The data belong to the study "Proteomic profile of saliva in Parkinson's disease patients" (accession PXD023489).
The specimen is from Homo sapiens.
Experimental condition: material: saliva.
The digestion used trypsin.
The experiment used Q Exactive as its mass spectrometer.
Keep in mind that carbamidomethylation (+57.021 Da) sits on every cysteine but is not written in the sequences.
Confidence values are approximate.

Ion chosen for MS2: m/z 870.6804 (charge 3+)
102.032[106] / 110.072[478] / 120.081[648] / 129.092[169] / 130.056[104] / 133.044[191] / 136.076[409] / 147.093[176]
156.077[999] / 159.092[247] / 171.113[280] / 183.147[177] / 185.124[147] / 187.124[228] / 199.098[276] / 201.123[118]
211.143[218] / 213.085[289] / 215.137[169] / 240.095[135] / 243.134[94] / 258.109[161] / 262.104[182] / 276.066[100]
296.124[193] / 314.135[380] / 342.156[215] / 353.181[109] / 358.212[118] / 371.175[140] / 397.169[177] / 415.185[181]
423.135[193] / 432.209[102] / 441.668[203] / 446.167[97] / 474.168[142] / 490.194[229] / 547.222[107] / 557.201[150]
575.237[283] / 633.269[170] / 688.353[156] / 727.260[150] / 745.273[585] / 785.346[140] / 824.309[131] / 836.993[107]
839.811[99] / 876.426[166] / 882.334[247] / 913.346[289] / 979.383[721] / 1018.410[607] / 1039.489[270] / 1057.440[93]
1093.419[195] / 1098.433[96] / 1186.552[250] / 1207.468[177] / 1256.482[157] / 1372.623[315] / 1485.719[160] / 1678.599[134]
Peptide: TPDTCPLFCDFYNPHGGCEWH (firm, 99%)
Explained intensity: 70%
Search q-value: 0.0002
From protein: Mucin-5B (MUC5B, Q9HC84)
Observed mass: 2609.019 Da
Annotation: 156.077 -> y1 | 979.383 -> y8 | 120.081 -> immonium F | 1018.410 -> y16 2+ | 745.273 -> y6 | 110.072 -> immonium H | 136.076 -> immonium Y | 314.135 -> b3 | 913.346 -> y14 2+ | 213.085 -> internal PD | 171.113 -> a2 | 882.334 -> y7 | 159.092 -> immonium W | 490.194 -> y8 2+ | 211.143 -> internal PL | 342.156 -> y2 | 441.668 -> y7 2+ | 1093.419 -> y9 | 423.135 -> internal FCD | 296.124 -> b3-H2O | 133.044 -> immonium C(cam) | 415.185 -> b4 | 1207.468 -> b10 | 397.169 -> b4-H2O | 633.269 -> internal PLFCD | 1256.482 -> y10 | 557.201 -> b5-H2O | 727.260 -> y6-H2O | 474.168 -> internal PDTC | 371.175 -> internal CPL | 785.346 -> b7 | 1678.599 -> y13 | 358.212 -> internal PLF | 547.222 -> y9 2+ | 836.993 -> y20 3+ | 276.066 -> internal CD | 839.811 -> y13 2+ | 1098.433 -> y17 2+